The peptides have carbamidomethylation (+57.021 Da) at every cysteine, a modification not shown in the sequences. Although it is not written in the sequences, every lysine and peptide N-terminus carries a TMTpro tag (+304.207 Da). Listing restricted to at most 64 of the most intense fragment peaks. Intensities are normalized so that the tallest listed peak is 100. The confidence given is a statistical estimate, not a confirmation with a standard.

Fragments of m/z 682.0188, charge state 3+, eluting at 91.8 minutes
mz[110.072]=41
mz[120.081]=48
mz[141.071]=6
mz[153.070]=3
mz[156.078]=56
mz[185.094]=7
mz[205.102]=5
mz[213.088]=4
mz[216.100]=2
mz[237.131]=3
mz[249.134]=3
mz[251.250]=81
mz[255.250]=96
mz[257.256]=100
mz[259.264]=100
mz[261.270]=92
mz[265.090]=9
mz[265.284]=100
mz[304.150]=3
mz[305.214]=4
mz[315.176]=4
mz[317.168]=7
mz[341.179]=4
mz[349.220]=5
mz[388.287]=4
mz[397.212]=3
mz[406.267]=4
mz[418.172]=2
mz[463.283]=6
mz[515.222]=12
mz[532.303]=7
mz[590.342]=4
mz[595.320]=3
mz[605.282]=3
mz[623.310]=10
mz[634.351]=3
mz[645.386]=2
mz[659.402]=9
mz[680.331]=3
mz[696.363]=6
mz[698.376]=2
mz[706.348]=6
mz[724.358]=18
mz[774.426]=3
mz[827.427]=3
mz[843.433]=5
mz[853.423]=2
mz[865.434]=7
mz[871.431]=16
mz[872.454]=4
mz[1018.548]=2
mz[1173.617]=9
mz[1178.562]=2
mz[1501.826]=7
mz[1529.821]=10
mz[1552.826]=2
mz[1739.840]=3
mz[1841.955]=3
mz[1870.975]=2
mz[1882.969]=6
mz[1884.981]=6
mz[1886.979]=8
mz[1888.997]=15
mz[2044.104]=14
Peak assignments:
* 156.08 = y(1)
* 418.17 = y(3)
* 515.22 = y(4)
* 1173.62 = y(7)
* 406.27 = b(1)
* 463.28 = b(2)
* 623.31 = b(3)
* 724.36 = b(4)
* 871.43 = b(5)
* 1529.82 = b(8)
* 1889.00 = b(11)
* 706.35 = b(4)-18
* 853.42 = b(5)-18
* 1870.98 = b(11)-18
* 595.32 = a(3)
* 696.36 = a(4)
* 843.43 = a(5)
* 1501.83 = a(8)
* 645.39 = internal KPD
* 659.40 = internal PEK
* 774.43 = internal EKPD
* 1018.55 = internal PEKPDF
* 110.07 = immonium H
* 120.08 = immonium F
* 305.21 = intact tag
Possible peptides:
#1 TGCTFPEKPDFH (0.99)
Mods: only the fixed ones
Molecular formula: C80[13C]14H140N18[15N]4O26S
Precursor error: -1.7 ppm
Explained intensity: 29%
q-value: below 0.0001
Order not shown by the fragments: P6-K8, D10-F11

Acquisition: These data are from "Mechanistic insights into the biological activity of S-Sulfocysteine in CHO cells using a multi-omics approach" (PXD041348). Material from Cricetulus griseus was analysed. The sample: run type: fraction series; strain: CHO-K1 GS; material: cells; extract: tryptic peptides, high pH reversed-phase fraction; fraction: fraction 3. The peptides come from proteins digested with trypsin. The spectra were recorded on timsTOF Pro.